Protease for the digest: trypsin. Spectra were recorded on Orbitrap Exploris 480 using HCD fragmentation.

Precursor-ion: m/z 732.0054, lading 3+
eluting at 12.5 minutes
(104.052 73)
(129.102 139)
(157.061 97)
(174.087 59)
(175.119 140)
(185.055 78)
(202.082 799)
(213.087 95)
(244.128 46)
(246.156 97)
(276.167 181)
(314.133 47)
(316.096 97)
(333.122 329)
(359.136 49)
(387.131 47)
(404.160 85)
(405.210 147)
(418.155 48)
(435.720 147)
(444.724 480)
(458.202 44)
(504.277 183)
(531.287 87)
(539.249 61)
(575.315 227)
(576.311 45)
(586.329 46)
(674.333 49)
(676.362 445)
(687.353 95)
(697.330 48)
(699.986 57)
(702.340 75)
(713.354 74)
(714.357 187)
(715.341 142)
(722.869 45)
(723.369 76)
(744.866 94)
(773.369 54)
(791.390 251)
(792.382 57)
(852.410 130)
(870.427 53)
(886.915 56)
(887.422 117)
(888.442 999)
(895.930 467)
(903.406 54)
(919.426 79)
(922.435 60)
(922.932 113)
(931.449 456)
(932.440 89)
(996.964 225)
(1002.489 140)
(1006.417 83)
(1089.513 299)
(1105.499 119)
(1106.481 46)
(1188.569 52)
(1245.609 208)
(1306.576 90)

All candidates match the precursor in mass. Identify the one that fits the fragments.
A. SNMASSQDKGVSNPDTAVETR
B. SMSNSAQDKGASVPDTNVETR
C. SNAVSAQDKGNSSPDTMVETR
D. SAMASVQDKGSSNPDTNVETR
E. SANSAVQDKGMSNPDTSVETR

Answer: A, SNMASSQDKGVSNPDTAVETR. Matched b and y fragment ions: 24 for A, 10 for B, 6 for C, 5 for D and 6 for E.

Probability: 99%
Fragment assignments: imm(M) 104.052 | a2 174.087 | y1 175.119 | b2-NH3 185.055 | b2 202.082 | internal PD 213.087 | y4-NH3²⁺ 244.128 | y2 276.167 | internal PDT 314.133 | b3-NH3 316.096 | b3 333.122 | b4-NH3 387.131 | b4 404.160 | y3 405.210 | internal SSQD 418.155 | y8-H2O²⁺ 435.720 | y8²⁺ 444.724 | y4 504.277 | y5 575.315 | y6 676.362 | y13²⁺ 687.353 | y14²⁺ 744.866 | y7 791.390 | y16²⁺ 852.410 | y8-H2O 870.427 | y17-H2O²⁺ 886.915 | y17-NH3²⁺ 887.422 | y8 888.442 | y17²⁺ 895.930 | y18-H2O²⁺ 922.435 | y18-NH3²⁺ 922.932 | y18²⁺ 931.449 | y19²⁺ 996.964 | y9 1002.489 | b10 1006.417 | y10 1089.513 | b11 1105.499 | y12 1245.609 | b13 1306.576